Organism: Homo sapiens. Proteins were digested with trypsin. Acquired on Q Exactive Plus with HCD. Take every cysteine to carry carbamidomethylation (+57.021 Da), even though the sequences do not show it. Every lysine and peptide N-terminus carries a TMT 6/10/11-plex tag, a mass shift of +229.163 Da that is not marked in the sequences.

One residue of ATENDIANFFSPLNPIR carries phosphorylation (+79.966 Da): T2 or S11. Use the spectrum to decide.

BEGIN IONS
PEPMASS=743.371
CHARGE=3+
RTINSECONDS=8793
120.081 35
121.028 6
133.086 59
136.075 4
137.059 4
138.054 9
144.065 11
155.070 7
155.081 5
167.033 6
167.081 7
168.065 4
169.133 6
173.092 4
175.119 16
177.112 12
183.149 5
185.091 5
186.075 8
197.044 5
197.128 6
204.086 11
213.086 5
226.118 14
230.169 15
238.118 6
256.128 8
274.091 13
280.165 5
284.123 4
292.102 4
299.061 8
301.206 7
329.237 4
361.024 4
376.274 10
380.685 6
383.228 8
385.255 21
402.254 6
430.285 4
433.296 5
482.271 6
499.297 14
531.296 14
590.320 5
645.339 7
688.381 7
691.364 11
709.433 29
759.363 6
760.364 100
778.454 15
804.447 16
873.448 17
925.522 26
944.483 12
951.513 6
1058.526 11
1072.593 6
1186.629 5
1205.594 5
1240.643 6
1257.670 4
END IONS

The position is S11, as in ATENDIANFFS[+79.9663]PLNPIR. The ions b3 at 531.296, b5 at 760.364 and b6 at 873.448 fit S11 and not T2.

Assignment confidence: almost certain, 99%
Labelled peaks:
| m/z | ion |
|---|---|
| 175.119 | y1 |
| 385.255 | y3 |
| 499.297 | y4 |
| 709.433 | y6 |
| 301.206 | b1 |
| 402.254 | b2 |
| 531.296 | b3 |
| 645.339 | b4 |
| 760.364 | b5 |
| 873.448 | b6 |
| 944.483 | b7 |
| 1058.526 | b8 |
| 1205.594 | b9 |
| 482.271 | y4-17 |
| 778.454 | y7-98 |
| 925.522 | y8-98 |
| 1072.593 | y9-98 |
| 1186.629 | y10-98 |
| 1257.670 | y11-98 |
| 120.081 | Imm-F |
| 230.169 | tag ion |